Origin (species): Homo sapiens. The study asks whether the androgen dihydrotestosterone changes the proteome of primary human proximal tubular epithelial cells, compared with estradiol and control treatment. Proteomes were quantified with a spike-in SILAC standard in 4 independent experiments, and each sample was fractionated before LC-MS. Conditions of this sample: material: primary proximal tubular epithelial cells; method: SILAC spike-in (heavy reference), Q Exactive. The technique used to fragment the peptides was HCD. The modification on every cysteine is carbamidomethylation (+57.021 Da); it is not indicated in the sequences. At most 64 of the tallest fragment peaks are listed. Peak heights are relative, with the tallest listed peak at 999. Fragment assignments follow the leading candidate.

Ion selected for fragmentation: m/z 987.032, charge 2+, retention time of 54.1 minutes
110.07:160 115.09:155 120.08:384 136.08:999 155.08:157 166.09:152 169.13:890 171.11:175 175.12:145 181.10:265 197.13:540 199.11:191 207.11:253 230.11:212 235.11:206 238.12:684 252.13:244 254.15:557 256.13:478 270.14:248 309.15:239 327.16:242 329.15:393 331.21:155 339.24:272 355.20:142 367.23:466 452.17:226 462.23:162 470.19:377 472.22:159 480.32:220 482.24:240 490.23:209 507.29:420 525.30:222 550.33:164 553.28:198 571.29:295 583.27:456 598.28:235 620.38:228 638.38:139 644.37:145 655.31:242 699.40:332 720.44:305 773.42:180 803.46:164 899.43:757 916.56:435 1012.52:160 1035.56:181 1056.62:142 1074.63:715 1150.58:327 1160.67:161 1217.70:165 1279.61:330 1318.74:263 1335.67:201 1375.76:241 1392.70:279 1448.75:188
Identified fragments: 166.09 (y(1)), 329.15 (y(2)), 598.28 (y(5)), 655.31 (y(6)), 899.43 (y(8)), 1012.52 (y(9)), 1335.67 (y(12)), 1448.75 (y(13)), 256.13 (b(3)), 355.20 (b(4)), 525.30 (b(6)), 638.38 (b(7)), 1074.63 (b(11)), 1318.74 (b(13)), 1375.76 (b(14)), 238.12 (b(3)-H2O), 507.29 (b(6)-H2O), 620.38 (b(7)-H2O), 1056.62 (b(11)-H2O), 252.13 (PTA-H2O internal), 254.15 (PVG internal), 270.14 (PTA internal), 327.16 (GPTA internal), 367.23 (PVGL internal), 571.29 (PFGPTA internal), 110.07 (imm(H)), 120.08 (imm(F)), 136.08 (imm(Y))
Sequence: GTPVGLIVSHLPFGPTAYF
Confidence in the match: firm, 99%
Alternative assignments: none found
PTMs: none
Elemental formula: C96H141N21O24
Calculated monoisotopic mass: 1972.0458 Da
From protein: U3 small nucleolar ribonucleoprotein protein IMP4 (IMP4, Q96G21)
Observed mass: 1972.049 Da